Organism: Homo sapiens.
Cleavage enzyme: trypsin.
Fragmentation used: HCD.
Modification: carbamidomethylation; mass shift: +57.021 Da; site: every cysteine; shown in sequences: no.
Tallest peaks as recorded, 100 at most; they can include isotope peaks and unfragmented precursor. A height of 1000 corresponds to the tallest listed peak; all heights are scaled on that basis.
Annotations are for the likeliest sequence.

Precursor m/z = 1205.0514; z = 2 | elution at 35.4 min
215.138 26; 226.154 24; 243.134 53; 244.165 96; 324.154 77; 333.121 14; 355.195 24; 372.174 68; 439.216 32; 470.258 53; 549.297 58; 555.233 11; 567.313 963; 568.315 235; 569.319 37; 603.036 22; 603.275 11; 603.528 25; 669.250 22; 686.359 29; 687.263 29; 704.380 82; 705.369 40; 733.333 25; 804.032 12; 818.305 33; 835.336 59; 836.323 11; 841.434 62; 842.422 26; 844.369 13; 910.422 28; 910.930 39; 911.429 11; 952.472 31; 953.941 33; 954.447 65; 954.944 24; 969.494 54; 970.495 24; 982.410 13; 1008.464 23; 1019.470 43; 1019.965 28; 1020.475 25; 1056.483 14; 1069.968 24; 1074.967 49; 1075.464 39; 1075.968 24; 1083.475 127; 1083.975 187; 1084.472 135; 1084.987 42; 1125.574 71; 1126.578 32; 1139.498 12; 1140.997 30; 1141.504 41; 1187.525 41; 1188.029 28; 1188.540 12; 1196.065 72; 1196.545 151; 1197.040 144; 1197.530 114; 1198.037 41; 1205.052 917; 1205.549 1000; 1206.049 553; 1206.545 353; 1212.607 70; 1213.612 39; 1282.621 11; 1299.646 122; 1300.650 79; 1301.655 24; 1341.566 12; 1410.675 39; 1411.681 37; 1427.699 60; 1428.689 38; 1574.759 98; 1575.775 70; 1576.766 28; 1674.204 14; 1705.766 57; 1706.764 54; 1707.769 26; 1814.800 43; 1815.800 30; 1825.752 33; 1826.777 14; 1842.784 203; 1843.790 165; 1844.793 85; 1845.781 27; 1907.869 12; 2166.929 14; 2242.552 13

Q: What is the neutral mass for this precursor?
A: 2408.088 Da, where the mass equals 2 times (m/z − 1.00728).

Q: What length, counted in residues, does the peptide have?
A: Peptide length = 21 residues.

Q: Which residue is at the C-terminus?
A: Lysine, symbol K.

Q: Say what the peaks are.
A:
y2 +PK	244.17
y4 +PE	470.26
y5 +P	567.31
y6 +H	704.38
y7 +H	841.43
y8 +Q	969.49
y10 +GV	1125.57
y11 +S	1212.61
y12 +S	1299.65
y13 +Q	1427.70
y14 +F	1574.76
y16++ +NM	910.42
y17++ +S	953.94
y18++ +M	1019.47
y19 +E	2166.93
y19++	1083.98
b2 +LE	243.13
b3 +E	372.17
b7	835.34
b8 +F	982.41
b12	1341.57
b16	1842.78
b19++ +PPE	1083.48
y2-H2O	226.15
y3-H2O	355.20
y5-H2O	549.30
y6-H2O	686.36
y8-NH3	952.47
y12-NH3	1282.62
y13-NH3	1410.68
y20-H2O++	1139.50
b6-NH3	687.26
b7-NH3	818.31
b15-H2O++	844.37
b16-NH3	1825.75
b19-NH3++	1074.97
a2	215.14
a16	1814.80
p-H2O++	1196.07
p-NH3++	1196.55
p++	1205.05
internal-PPE	324.15
internal-MSN	333.12
y5 isotope	568.32
y5 2nd isotope	569.32
y16++ isotope	910.93
y16++ 2nd isotope	911.43
y17++ isotope	954.45
y17++ 2nd isotope	954.94
y8 isotope	970.50
y18++ isotope	1019.97
y18++ 2nd isotope	1020.48
b19-NH3++ isotope	1075.46
b19-NH3++ 2nd isotope	1075.97
y19++ isotope	1084.47
y10 isotope	1126.58
p-NH3++ isotope	1197.04
p++ isotope	1205.55
p++ 2nd isotope	1206.05
p++ 3rd isotope	1206.55
y11 isotope	1213.61
y12 isotope	1300.65
y12 2nd isotope	1301.66
y13-NH3 isotope	1411.68
y14 isotope	1575.78
y14 2nd isotope	1576.77
a16 isotope	1815.80
b16 isotope	1843.79
b16 2nd isotope	1844.79
b16 3rd isotope	1845.78

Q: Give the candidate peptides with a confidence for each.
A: LEEMSNMFQSSGVQHHPPEPK
Confidence in the match: 99%

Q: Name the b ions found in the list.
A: b2, b3, b7, b8, b12, b16 and b19.

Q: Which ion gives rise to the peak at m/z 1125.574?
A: At m/z 1125.574: y10, corresponding to the last 10 residues (GVQHHPPEPK), charge 1+.